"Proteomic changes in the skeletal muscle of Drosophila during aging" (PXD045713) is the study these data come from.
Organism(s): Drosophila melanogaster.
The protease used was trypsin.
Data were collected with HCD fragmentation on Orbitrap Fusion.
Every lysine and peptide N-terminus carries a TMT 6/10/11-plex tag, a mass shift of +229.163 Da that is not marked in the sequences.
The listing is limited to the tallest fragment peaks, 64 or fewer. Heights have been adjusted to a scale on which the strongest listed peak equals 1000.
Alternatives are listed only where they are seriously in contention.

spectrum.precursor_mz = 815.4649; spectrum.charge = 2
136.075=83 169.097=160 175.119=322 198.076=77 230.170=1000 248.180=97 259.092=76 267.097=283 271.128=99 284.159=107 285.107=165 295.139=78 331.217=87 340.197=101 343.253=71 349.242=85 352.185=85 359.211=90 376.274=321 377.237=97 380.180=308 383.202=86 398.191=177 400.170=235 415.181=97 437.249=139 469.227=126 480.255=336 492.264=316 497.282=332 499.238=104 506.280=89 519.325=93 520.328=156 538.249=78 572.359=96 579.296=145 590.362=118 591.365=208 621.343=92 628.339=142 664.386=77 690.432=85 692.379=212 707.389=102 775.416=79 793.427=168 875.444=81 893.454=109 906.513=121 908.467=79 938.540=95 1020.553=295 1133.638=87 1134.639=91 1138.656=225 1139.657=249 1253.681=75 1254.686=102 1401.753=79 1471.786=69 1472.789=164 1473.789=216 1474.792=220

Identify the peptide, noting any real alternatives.
#1 FDSITLNLPPQR (high)

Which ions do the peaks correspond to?
y1+ = 175.119 | whole tag = 230.170 | a1+ = 349.242 | b1+ = 377.237 | y3-NH3+ = 383.202 | y4-NH3+ = 480.255 | b2+ = 492.264 | y4+ = 497.282 | b3+ = 579.296 | a4+ = 664.386 | b4+ = 692.379 | b5-H2O+ = 775.416 | b5+ = 793.427 | b6+ = 906.513 | y8+ = 938.540 | b7+ = 1020.553 | b8+ = 1133.638 | b8+ M+1 = 1134.639 | y10+ = 1138.656 | y10+ M+1 = 1139.657 | y11+ = 1253.681 | y11+ M+1 = 1254.686

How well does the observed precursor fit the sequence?
Compared with the calculated m/z (815.4617), the error amounts to +3.9 ppm.